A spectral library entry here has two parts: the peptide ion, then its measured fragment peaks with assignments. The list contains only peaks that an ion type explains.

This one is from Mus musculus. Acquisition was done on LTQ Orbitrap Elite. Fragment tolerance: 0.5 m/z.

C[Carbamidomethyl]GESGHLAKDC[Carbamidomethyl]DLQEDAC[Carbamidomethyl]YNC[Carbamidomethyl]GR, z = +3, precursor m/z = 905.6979
628.52	311	b6
666.15	252	b12++
669.50	465	y5
722.19	246	b13++
741.48	379	b7
786.33	728	b14++
812.42	589	b8
829.25	824	y6
830.30	242	y6 isotope
831.29	327	y13++
943.87	393	b17++
988.37	446	y16++
1015.43	572	y8
1016.44	242	y8 isotope
1024.38	332	b18++
1105.87	345	b19++
1144.38	999	y9
1272.72	468	y10
1273.77	309	y10 isotope
How sure: 0.99

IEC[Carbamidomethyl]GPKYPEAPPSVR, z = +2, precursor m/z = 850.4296
274.05	383	y2
555.31	470	y5
626.41	836	y6
627.46	154	y6 isotope
649.40	160	y12++
685.20	134	b6
729.60	999	y13++
793.91	190	y14++
830.37	464	b7-H2O
841.49	403	precursor-H2O++
1015.57	470	y9
1016.60	269	y9 isotope
1074.71	180	b9
1145.66	209	b10
How sure: 0.99